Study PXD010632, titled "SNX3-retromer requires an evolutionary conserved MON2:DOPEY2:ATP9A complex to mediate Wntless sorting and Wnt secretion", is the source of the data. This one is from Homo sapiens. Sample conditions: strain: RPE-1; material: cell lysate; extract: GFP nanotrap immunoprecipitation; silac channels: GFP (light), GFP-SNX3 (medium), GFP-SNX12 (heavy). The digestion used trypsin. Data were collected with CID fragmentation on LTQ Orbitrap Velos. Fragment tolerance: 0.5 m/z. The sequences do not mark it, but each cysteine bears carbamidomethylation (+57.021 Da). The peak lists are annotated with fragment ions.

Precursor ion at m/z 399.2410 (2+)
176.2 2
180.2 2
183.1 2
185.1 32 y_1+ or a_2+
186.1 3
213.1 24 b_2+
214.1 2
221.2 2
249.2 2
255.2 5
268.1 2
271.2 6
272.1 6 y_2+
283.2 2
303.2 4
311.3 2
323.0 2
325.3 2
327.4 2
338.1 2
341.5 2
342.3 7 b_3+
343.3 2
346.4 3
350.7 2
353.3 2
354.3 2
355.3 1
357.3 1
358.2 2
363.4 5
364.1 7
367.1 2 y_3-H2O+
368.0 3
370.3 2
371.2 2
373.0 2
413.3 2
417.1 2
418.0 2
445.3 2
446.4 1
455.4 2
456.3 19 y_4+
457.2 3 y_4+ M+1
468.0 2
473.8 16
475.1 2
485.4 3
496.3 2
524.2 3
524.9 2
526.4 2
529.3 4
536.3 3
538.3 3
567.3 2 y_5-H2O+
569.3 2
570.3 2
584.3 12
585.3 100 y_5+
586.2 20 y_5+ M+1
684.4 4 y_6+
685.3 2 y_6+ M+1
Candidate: LVEAISR[Label:13C(6)15N(4)] [99%]
Elemental formula: C28[13C]6H62N6[15N]4O11
Calculated mass: 796.4682 Da
Bonds covered: 4 of 6
Observed mass: 796.467 Da